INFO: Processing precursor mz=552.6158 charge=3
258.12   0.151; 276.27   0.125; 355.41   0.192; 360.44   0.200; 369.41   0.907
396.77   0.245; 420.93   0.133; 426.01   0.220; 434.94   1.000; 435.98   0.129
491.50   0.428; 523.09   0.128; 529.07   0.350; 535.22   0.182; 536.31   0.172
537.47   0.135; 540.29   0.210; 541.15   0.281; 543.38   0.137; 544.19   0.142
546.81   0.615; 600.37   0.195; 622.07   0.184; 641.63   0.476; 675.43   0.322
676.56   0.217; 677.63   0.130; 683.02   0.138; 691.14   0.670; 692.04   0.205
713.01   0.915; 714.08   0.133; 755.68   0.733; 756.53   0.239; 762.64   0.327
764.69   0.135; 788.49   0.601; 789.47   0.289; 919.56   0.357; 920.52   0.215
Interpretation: RKEGEHMINWVEK 99%
Matched intensity: 63% | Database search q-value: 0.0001 | Order taken from the database: R1-E3, G4-E5, N9-W10
Matched peaks: y(2)-H2O+ at 258.12, y(2)+ at 276.27, b(6)++ at 369.41, b(7)-H2O++ at 426.01, b(7)++ at 434.94, b(8)++ at 491.50, y(8)++ at 529.07, y(4)-H2O+ at 543.38, precursor-H2O+++ at 546.81, b(5)+ at 600.37, y(10)++ at 622.07, b(10)++ at 641.63, y(5)+ at 675.43, b(11)++ at 691.14, b(12)++ at 755.68, y(6)+ at 788.49, y(6)+ 13C at 789.47, y(7)+ at 919.56, y(7)+ 13C at 920.52

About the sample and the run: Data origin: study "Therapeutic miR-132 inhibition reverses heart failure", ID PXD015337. Sampled organism(s): Rattus norvegicus. Experimental condition: material: neonatal rat cardiomyocytes, membrane protein fraction. Enzyme: trypsin. Acquisition was done on Orbitrap Fusion Lumos. Fragment tolerance: 0.5 m/z.